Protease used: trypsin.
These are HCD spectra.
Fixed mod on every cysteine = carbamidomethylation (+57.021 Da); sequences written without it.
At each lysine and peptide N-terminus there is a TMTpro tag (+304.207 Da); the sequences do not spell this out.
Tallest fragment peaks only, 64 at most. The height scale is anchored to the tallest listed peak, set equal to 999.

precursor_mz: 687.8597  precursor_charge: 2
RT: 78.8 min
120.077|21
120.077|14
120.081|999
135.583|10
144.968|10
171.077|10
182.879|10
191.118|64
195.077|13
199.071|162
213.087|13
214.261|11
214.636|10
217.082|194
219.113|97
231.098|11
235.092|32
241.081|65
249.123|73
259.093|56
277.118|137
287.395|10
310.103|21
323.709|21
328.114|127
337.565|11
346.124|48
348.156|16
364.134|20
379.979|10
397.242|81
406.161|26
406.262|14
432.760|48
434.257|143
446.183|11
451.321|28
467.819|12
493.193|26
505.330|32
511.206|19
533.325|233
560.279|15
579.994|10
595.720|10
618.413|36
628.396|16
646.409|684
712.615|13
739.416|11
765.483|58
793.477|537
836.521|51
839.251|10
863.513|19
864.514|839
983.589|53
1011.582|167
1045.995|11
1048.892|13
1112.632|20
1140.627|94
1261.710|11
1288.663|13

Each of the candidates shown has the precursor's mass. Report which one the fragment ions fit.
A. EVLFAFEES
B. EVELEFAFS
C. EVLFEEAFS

Option A, EVLFAFEES.

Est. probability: 99%
Peak annotations:
ion	m/z
F immonium	120.081
b5	864.514
b3	646.409
b4	793.477
b2	533.325
y2-H2O	217.082
b6	1011.582
b1	434.257
int. FE	277.118
int. FA	219.113
b7	1140.627
int. FE-CO	249.123
int. EE-H2O	241.081
int. FA-CO	191.118
a4	765.483
int. EE	259.093
a6	983.589
a5	836.521
y3-H2O	346.124
a3	618.413
a2	505.330
y2	235.092
int. FEE	406.161
y4-H2O	493.193
a7	1112.632
y3	364.134
y4	511.206
b3-H2O	628.396
int. AFE	348.156
a1	406.262
int. EE-CO	231.098